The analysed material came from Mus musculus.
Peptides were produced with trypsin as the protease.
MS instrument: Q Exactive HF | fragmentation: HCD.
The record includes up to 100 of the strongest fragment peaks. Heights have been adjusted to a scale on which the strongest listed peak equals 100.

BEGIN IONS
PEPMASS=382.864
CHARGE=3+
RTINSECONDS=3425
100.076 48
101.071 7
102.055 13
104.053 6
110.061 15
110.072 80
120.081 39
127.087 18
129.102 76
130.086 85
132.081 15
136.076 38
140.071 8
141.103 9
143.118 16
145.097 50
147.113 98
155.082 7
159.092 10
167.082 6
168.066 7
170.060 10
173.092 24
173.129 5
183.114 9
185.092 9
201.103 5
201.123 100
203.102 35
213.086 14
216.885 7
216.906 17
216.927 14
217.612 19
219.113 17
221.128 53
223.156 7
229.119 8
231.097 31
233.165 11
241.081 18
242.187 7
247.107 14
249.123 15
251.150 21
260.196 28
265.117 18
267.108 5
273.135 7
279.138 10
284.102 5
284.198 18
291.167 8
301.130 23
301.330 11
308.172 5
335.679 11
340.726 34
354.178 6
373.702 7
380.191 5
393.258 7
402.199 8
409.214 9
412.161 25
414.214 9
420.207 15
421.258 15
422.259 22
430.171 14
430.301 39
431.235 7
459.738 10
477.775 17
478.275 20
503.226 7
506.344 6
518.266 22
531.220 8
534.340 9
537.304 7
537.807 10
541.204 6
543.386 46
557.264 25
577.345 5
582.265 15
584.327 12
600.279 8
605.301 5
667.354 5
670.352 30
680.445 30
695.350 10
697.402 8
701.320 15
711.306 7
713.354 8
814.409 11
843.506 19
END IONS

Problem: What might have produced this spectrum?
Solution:
1. DLTFLHEGSK [0.99]

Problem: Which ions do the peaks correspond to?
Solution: 102.06 immonium E | 110.07 immonium H | 120.08 immonium F | 129.10 y1-H2O | 130.09 y1-NH3 | 147.11 y1 | 201.12 a2 | 229.12 b2 | 279.14 y5 2+ | 291.17 y3 | 335.68 y6 2+ | 380.19 int(LHE) | 402.20 y4-H2O | 409.21 y7 2+ | 420.21 y4 | 459.74 y8 2+ | 557.26 y5 | 670.35 y6
Further peaks fit a co-eluting peptide: ATEYHLGLLK, charge 3, m/z 382.22; its peaks: 173.09 b2 | 260.20 y2 | 430.30 y4 | 543.39 y5 | 680.45 y6 | 843.51 y7